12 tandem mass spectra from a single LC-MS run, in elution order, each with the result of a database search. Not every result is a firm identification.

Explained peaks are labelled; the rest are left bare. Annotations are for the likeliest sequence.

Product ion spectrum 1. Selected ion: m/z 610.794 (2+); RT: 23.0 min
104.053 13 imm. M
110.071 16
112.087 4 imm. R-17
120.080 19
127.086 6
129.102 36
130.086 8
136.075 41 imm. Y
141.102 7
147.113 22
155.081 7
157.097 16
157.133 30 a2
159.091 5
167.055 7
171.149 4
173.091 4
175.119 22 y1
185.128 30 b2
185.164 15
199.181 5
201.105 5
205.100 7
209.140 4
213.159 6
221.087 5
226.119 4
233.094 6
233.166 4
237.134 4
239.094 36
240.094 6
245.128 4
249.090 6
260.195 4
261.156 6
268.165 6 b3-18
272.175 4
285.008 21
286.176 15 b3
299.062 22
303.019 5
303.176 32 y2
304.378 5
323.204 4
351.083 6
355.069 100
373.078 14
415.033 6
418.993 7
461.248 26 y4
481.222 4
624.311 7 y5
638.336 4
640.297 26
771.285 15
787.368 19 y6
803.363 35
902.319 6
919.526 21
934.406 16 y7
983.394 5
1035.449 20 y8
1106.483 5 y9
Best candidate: IATM[+15.9949]YYGTQR at M+1 (confident, 99%)
Molecular formula: C53H82N14O17S | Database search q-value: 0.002 | Source protein: Uncharacterized protein (PCOR1329_LOCUS77282, A0ABN9XJ76) | Neutral mass: 1219.573 Da (M+1 peak)

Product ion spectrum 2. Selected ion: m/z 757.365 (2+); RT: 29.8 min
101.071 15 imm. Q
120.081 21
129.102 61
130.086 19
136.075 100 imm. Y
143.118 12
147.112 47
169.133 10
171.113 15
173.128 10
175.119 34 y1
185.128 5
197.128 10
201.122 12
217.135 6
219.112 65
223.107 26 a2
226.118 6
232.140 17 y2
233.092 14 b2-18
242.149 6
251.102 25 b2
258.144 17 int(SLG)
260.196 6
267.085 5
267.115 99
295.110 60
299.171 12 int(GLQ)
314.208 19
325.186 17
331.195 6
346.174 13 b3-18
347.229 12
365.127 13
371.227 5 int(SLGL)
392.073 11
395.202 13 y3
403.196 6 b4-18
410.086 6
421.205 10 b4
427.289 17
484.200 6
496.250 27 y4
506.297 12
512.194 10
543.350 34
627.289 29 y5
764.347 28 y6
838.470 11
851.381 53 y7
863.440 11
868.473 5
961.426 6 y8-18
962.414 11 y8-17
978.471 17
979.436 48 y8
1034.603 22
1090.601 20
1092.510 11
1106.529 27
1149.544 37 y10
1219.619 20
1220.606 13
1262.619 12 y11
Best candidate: YSLGLQSHMTYGR at M+1 (confident, 99%)
Molecular formula: C66H101N19O20S | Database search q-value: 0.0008 | Source protein: Small COPII coat GTPase SAR1 (PCOR1329_LOCUS54425, A0ABN9V3V9) | Neutral mass: 1512.715 Da (M+1 peak)

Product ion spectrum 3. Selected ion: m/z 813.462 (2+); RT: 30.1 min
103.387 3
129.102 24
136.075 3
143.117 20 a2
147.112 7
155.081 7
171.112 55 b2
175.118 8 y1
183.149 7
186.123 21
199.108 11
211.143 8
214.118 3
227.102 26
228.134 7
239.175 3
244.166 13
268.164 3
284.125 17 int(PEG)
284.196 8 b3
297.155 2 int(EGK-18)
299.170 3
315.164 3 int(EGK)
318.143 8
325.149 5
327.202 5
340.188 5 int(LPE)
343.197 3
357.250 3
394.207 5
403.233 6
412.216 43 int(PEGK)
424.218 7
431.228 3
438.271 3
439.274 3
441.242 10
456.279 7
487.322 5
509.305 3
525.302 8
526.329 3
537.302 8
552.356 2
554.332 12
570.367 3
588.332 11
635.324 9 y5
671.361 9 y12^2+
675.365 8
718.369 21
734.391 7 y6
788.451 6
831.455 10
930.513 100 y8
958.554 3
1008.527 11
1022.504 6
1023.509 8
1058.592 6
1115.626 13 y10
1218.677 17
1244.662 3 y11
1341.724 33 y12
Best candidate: AVLPEGKPVVAFQNR at M+1 (confident, 99%)
Molecular formula: C74H121N21O20 | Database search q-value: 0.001 | Neutral mass: 1624.909 Da (M+1 peak)

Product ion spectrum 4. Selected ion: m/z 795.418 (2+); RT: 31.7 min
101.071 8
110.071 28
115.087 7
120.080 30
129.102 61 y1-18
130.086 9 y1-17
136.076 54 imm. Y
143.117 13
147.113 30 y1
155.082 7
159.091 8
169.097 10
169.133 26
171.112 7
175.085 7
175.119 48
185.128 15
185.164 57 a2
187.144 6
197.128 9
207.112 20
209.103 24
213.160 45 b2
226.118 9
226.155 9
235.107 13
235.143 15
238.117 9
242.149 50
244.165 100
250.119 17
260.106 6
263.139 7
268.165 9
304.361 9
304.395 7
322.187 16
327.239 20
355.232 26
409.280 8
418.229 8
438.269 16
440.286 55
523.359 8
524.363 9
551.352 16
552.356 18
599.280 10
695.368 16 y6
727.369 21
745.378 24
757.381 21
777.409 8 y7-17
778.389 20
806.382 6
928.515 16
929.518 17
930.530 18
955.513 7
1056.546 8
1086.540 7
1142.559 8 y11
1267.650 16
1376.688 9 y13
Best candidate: IVYASSSSVYGLNTK at M+1 (doubtful, 35%) / something else (leaning, 65%)
Neutral mass: 1588.821 Da (M+1 peak)

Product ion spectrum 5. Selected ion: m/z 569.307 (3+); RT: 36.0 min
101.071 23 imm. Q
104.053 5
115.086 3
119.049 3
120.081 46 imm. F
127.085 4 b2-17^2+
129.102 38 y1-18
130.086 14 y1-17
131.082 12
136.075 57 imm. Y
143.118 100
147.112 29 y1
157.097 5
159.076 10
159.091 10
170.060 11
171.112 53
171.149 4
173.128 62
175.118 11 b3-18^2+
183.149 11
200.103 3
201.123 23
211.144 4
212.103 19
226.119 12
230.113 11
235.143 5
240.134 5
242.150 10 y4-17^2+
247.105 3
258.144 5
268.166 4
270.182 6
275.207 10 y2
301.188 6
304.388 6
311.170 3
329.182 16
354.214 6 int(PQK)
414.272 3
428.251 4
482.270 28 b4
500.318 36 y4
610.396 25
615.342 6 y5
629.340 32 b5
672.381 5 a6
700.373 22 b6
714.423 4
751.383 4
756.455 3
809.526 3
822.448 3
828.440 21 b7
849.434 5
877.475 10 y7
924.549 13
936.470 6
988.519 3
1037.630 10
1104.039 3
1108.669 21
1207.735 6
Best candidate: RLPDFAQYVDPQKK at M+1 (confident, 98%)
Molecular formula: C78H121N21O22 | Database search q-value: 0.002 | Neutral mass: 1704.899 Da (M+1 peak)

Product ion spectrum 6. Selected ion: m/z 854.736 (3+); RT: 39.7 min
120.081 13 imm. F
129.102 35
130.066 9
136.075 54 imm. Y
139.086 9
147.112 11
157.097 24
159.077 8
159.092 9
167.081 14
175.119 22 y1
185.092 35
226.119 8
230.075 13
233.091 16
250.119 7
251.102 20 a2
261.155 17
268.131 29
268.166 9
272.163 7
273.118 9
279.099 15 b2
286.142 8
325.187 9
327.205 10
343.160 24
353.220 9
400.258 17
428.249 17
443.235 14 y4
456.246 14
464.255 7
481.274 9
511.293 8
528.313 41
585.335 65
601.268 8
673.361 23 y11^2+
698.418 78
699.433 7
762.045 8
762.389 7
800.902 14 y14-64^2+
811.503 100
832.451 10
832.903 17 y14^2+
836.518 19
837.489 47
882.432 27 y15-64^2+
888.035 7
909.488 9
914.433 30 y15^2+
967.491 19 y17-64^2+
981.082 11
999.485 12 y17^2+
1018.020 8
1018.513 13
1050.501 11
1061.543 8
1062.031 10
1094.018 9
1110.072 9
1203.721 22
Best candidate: YDPSTGIYGM[+15.9949]DFYVHLSRPGNR at M+1 (fairly confident, 90%)
Molecular formula: C114H165N31O35S | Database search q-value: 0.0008 | Neutral mass: 2561.186 Da (M+1 peak)

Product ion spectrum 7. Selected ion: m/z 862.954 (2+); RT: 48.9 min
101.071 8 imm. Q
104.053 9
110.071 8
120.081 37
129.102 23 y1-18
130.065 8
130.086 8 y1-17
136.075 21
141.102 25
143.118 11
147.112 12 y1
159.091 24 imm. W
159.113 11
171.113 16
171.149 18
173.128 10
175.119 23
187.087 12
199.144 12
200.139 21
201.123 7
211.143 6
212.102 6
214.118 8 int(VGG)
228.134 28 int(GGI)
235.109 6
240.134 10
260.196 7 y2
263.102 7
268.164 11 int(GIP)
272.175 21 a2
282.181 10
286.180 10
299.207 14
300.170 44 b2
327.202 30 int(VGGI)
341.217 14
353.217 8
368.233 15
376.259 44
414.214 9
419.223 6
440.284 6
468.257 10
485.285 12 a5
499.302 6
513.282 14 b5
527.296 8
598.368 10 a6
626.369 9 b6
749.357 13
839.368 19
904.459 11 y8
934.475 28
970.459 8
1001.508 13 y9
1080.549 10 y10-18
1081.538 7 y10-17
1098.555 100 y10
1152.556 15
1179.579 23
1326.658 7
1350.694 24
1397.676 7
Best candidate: LWVGGIPPGTGWQDLK at M+1 (fairly confident, 90%)
Molecular formula: C82H122N20O21 | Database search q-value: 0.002 | Source protein: RRM domain-containing protein (PCOR1329_LOCUS31223, A0ABN9SPA7) | Neutral mass: 1723.893 Da (M+1 peak)

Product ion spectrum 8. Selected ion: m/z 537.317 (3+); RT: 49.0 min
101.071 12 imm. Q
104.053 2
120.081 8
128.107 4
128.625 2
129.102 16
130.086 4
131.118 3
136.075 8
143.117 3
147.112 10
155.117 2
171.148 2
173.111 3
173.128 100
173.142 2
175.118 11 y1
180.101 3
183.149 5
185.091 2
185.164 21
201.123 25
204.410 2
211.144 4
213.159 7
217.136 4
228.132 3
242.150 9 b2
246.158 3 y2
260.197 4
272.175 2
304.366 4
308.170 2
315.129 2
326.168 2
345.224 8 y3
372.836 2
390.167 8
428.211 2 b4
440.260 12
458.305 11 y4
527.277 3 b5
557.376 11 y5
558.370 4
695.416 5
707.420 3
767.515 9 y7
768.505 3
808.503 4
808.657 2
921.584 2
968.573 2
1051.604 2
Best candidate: LQADVLN[+0.9840]SPLVLVAR at M+1 (fairly confident, 85%) / LQADVLNSPLVLVAR at M+2 (doubtful, 5%)
The 1 Da shift has two readings: isotope or deamidation.
Molecular formula: C72H125N19O22 | Neutral mass: 1608.929 Da (M+1 peak)

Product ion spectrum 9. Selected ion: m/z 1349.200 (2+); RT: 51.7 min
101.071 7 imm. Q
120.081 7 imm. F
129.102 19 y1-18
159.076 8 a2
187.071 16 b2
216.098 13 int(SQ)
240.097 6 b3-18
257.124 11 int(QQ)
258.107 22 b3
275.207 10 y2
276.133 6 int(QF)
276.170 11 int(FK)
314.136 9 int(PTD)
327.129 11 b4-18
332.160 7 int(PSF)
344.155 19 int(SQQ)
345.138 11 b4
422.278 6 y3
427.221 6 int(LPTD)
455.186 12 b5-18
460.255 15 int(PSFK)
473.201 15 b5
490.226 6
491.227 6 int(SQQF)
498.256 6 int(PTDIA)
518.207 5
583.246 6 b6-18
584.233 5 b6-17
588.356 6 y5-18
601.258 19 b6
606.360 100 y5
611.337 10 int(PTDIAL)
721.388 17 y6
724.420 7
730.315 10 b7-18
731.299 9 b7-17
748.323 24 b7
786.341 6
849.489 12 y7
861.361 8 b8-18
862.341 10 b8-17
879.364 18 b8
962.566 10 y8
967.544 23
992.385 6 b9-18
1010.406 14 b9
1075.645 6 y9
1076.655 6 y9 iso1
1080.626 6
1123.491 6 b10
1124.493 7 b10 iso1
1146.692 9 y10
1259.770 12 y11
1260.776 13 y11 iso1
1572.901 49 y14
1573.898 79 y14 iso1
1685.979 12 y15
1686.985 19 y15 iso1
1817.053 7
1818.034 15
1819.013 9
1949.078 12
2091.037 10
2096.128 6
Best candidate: DAASQQFMMLPTDIALLKDPSFKK at M+2 (confident, 99%)
Molecular formula: C121H195N29O36S2 | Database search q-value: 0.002 | Source protein: Cytochrome c peroxidase, mitochondrial (PCOR1329_LOCUS4487, A0ABN9PN84) | Neutral mass: 2696.385 Da (M+2 peak)

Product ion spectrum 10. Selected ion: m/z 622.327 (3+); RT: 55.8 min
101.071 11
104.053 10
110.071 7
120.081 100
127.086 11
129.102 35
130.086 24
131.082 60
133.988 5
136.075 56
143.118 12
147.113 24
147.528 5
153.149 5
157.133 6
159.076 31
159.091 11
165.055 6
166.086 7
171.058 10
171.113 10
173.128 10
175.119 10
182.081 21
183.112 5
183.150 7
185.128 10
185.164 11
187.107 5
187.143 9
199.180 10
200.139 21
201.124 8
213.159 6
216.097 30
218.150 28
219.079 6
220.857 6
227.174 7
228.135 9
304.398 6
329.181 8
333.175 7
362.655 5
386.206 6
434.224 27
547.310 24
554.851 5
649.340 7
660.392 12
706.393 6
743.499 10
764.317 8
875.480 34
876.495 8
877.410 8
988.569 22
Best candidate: unidentified
Neutral mass: 1863.959 Da

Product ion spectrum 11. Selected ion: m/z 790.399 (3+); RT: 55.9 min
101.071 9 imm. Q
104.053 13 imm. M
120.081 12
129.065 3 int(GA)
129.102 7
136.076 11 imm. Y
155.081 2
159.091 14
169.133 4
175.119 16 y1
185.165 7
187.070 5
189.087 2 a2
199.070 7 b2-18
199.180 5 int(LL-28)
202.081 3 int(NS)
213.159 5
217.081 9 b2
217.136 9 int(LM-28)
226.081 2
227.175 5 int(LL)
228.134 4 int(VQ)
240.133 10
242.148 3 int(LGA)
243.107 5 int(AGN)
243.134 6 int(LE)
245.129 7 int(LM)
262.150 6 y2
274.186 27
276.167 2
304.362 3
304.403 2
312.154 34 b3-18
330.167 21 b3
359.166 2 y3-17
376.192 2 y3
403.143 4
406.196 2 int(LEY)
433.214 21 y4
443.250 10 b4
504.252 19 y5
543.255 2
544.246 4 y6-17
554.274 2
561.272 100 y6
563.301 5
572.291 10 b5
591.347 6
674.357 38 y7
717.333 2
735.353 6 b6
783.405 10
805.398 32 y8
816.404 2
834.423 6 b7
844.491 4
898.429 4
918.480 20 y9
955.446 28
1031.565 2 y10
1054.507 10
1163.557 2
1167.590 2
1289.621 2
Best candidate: DTLLEYVQP[+15.9949]SSSILMLGAGNSR at M+2 (confident, 99%)
Molecular formula: C101H167N27O36S | Source protein: Methyltransferase type 11 domain-containing protein (PCOR1329_LOCUS35508, A0ABN9T4M2) | Neutral mass: 2368.175 Da (M+2 peak)

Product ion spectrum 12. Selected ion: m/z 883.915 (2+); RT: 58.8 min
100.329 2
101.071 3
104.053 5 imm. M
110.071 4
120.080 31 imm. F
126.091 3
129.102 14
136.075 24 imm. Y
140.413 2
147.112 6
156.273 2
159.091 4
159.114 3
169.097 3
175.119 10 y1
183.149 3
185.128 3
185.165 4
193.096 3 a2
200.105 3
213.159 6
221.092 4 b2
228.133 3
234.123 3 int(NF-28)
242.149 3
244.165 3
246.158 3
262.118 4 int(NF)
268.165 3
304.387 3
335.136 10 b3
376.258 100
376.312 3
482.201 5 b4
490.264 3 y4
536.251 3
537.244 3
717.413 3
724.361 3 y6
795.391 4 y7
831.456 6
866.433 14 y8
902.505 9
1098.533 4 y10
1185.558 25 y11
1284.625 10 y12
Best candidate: GYNFVSTMAASFSVER at M+1 (confident, 99%)
Molecular formula: C78H116N20O25S | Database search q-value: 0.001 | Neutral mass: 1765.815 Da (M+1 peak)

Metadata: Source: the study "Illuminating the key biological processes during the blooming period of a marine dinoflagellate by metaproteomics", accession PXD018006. The sample comes from Prorocentrum donghaiense. The proteins underwent trypsin digestion. The peptide ions were fragmented by HCD; the mass spectrometer was Q Exactive HF.